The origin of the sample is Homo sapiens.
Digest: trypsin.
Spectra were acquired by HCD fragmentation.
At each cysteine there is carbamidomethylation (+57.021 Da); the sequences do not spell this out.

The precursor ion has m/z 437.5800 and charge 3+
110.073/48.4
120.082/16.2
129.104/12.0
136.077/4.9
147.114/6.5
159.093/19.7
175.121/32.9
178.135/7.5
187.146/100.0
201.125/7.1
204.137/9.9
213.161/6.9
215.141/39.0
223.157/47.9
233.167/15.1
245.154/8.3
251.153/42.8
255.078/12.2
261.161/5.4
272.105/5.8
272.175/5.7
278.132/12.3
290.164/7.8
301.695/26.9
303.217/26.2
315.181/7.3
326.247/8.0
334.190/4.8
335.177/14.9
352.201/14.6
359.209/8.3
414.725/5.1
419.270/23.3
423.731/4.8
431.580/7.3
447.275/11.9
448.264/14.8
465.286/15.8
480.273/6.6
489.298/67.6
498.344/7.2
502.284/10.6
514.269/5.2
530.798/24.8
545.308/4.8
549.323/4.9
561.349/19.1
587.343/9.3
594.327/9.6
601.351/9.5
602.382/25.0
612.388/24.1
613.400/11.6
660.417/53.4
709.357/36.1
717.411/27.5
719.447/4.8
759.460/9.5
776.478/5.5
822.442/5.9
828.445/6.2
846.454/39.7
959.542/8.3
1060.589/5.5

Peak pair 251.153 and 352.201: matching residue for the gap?
The gap comes to 101.048. The residue that fits is threonine (T), residue mass 101.048.

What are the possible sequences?
HITIEDLWKR 99%

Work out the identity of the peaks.
H immonium 110.073
W immonium 159.093
y1 175.121
internal IT-CO 187.146
internal IT 215.141
a2 223.157
y3^2 245.154
b2 251.153
y4^2 301.695
y2 303.217
b3-H2O 334.190
b3 352.201
y5^2 359.209
y6-H2O^2 414.725
y6^2 423.731
parent-H2O^3 431.580
b4-H2O 447.275
b4 465.286
y7^2 480.273
y3 489.298
y8^2 530.798
y9^2 587.343
b5 594.327
y4 602.382
b6 709.357
y5 717.411
b7 822.442
y6-H2O 828.445
y6 846.454
y7 959.542
y8 1060.589

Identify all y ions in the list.
y1, y2, y3, y4, y5, y6, y7, y8 and y9.